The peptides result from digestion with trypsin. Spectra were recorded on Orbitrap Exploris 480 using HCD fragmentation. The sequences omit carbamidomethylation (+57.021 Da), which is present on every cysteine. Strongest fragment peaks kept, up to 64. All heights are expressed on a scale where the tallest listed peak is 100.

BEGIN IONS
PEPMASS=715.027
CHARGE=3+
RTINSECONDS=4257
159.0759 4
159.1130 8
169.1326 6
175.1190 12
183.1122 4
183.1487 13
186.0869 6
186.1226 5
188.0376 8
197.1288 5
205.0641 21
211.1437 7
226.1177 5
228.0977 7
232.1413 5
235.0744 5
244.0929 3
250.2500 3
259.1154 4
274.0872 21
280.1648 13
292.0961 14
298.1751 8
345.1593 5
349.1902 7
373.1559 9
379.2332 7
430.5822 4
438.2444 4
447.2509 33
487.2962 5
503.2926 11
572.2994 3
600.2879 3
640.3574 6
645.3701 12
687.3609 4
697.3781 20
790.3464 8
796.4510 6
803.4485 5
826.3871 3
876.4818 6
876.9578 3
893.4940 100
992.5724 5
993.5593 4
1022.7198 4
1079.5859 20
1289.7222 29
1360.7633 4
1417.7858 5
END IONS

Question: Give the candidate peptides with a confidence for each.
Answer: GM(ox)SVM(ox)STGAPISVPVGHGTLGR, 99%

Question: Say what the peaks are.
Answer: 893.49 (y9) | 447.25 (y9++) | 1289.72 (y13) | 274.09 (b3-H2O) | 205.06 (b2) | 1079.59 (y11) | 697.38 (y7) | 292.10 (b3) | 280.16 (internal PIS-H2O) | 183.15 (internal PI-CO) | 175.12 (y1) | 645.37 (y13++) | 503.29 (y5) | 373.16 (b4-H2O) | 298.18 (internal PIS) | 211.14 (internal PI) | 349.19 (y7++) | 228.10 (b3-CH4SO) | 169.13 (internal VP-CO) | 640.36 (y6) | 796.45 (y8) | 876.48 (y9-NH3) | 235.07 (internal M(ox)S) | 197.13 (internal VP) | 803.45 (y17++) | 992.57 (y10) | 226.12 (internal GAP) | 232.14 (y2) | 1417.79 (y15) | 159.08 (internal TG) | 438.24 (y9-H2O++) | 1360.76 (y14) | 876.96 (y18++)